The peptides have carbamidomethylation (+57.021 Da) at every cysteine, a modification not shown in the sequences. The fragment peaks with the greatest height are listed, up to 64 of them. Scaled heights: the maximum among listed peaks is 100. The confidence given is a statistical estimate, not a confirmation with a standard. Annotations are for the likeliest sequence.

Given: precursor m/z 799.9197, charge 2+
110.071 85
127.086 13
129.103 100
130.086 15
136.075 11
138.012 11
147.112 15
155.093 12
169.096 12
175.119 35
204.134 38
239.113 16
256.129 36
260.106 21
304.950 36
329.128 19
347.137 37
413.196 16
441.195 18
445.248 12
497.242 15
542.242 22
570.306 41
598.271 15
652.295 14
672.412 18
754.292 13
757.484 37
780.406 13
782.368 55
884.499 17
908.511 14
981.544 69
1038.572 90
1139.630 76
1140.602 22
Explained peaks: [(175.119, "y1 +R"), (445.248, "y4 +QAA"), (672.412, "y6 +KV"), (884.499, "y8 +PD"), (981.544, "y9 +P"), (1038.572, "y10 +G"), (1139.630, "y11 +T"), (570.306, "y11²⁺"), (260.106, "b2 +VC"), (347.137, "b3 +S"), (329.128, "b3-H2O"), (256.129, "internal TGP")]
Best hit: VCSITGPPDKVQAAR
Probability correct: 99%
Theoretical neutral mass: 1597.8246 Da; Mass error: +0.1 ppm; Cleavages seen: 9 of 14; Measured neutral mass: 1597.825 Da; Residues whose order the peaks leave open: V1-C2, P8-D9, K10-V11, Q12-A14

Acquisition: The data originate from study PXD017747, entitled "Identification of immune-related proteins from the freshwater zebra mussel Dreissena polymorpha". The sample was sourced from Dreissena polymorpha. The peptides result from digestion with trypsin. Instrument used: Q Exactive HF.